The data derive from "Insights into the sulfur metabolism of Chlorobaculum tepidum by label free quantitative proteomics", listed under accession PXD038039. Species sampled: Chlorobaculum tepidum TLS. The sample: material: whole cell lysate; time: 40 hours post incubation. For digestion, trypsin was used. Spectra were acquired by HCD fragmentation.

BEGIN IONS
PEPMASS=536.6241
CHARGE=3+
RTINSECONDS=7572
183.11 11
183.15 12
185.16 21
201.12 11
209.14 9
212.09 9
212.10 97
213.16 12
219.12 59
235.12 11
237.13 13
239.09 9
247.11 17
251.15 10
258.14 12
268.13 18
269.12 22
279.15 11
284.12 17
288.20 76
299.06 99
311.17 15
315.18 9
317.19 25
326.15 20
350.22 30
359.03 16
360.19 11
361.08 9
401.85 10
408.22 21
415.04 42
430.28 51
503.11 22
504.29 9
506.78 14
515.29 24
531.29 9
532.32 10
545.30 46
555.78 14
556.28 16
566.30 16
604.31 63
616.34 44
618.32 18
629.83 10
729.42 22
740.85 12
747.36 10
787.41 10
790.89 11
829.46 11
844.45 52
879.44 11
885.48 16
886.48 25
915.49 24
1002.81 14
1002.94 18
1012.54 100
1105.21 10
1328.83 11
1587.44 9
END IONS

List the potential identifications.
M[Oxidation]VLVHPADIADIAAR (prob. 0.99)

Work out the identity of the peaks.
* 183.11 = b2-CH4SO
* 219.12 = a2
* 247.11 = b2
* 284.12 = internal-PAD
* 317.19 = y3
* 350.22 = internal-LVH
* 360.19 = b3
* 430.28 = y4
* 506.78 = y10(2+)
* 515.29 = prec-CH4SO(3+)
* 532.32 = b5-CH4SO
* 545.30 = y5
* 566.30 = y11-H2O(2+)
* 616.34 = y6
* 729.42 = y7
* 844.45 = y8
* 879.44 = b8
* 915.49 = y9
* 1012.54 = y10

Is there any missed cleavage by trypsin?
None present.

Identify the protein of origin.
NmrA-like domain-containing protein (CT1084, Q8KDG6), residues 174 to 188.

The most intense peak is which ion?
The peak at m/z 1012.54 belongs to y10, i.e. the last 10 residues (PADIADIAAR), charge 1+.

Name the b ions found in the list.
b2, b3 and b8.